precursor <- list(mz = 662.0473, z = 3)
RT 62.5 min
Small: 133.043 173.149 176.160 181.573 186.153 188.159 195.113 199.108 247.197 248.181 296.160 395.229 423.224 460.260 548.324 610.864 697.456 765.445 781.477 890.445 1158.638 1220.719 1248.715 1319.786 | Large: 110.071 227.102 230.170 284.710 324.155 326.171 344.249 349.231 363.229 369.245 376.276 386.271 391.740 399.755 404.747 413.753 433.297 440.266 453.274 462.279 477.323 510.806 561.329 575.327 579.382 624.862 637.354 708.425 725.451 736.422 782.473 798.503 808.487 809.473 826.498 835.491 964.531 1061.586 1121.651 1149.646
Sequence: (+229.16)-RPLETPPEVVC(+57.02)TK(+229.16)
Reliability: 0.99
Elemental formula: C82[13C]8H152N20[15N]2O25S
Calculated monoisotopic mass: 1983.1229 Da
Precursor error: -1.4 ppm
From protein: RNA-binding protein Nova-2 (Nova2, A0A1W2P872)
Residues: 11-23
Taxon: Mus musculus
Fragment annotation: y_3+ at 637.354, whole tag at 230.170, b_8++ at 575.327, y_1+ at 376.276, y_2+ at 477.323, y_4+ at 736.422, b_8+ at 1149.646, a_8+ at 1121.651, b_4+ at 725.451, a_5+ at 798.503, b_1+ at 386.271, b_4++ at 363.229, y_7+ at 1061.586, b_4-NH3+ at 708.425, b_7++ at 510.806, y_5+ at 835.491, b_5-NH3+ at 809.473, internal PPE at 324.155, b_6++ at 462.279, internal PE at 227.102, b_5-H2O+ at 808.487, b_5++ at 413.753, b_9++ at 624.862, b_5+ at 826.498, b_6-H2O++ at 453.274, b_3-NH3+ at 579.382, y_6+ at 964.531, b_5-H2O++ at 404.747, internal PEV at 326.171, a_9+ at 1220.719, a_4+ at 697.456, internal PPEV at 423.224, internal TP at 199.108, internal TPP at 296.160, internal PP at 195.113, b_9+ at 1248.715, imm(C(cam)) at 133.043, y_8+ at 1158.638

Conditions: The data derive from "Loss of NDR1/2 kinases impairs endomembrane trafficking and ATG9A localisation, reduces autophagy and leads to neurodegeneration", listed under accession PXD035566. The specimen is from Mus musculus. The peptides come from proteins digested with trypsin. The instrument in this experiment was Orbitrap Eclipse; ions were fragmented by HCD.